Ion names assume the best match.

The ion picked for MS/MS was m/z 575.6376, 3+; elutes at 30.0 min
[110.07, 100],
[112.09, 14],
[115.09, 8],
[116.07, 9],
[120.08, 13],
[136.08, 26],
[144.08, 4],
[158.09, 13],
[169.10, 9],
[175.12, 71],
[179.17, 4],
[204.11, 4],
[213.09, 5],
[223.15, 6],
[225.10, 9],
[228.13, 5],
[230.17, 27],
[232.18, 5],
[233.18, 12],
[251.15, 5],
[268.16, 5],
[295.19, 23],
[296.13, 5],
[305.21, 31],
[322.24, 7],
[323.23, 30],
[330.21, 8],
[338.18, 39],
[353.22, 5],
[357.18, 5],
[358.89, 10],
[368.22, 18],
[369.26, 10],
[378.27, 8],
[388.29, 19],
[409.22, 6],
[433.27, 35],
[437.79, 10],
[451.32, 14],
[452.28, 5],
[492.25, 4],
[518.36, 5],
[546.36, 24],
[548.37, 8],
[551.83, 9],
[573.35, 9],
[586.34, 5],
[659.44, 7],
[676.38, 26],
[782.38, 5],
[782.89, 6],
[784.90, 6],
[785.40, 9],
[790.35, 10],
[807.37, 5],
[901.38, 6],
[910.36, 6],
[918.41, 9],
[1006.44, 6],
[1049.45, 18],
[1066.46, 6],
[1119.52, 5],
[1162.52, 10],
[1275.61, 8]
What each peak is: y1 (175.12), b1 (433.27), b2 (546.36), b3 (659.44), y1-NH3 (158.09), y6-NH3 (790.35), y7-NH3 (918.41), y8-NH3 (1049.45), y10-NH3 (1275.61), a2 (518.36), imm R-NH3 (112.09), cleaved tag (305.21)
Potential peptides: {"(tmtpro)-QLIMQSEMRER": "99%"}
Error: -7.2 ppm
Matched intensity: 29%
Bonds covered: 4 of 10
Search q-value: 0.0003
Protein: Plasminogen receptor (KT) (PLGRKT, Q9HBL7)
Taxon: Homo sapiens
Observed mass: 1723.891 Da
Residues whose order the peaks leave open: M4-E10

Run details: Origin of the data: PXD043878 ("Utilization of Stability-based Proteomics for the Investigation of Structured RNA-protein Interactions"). Taxonomy: Homo sapiens. The sample was digested using trypsin. Instrument = Orbitrap Exploris 480; fragmentation = HCD.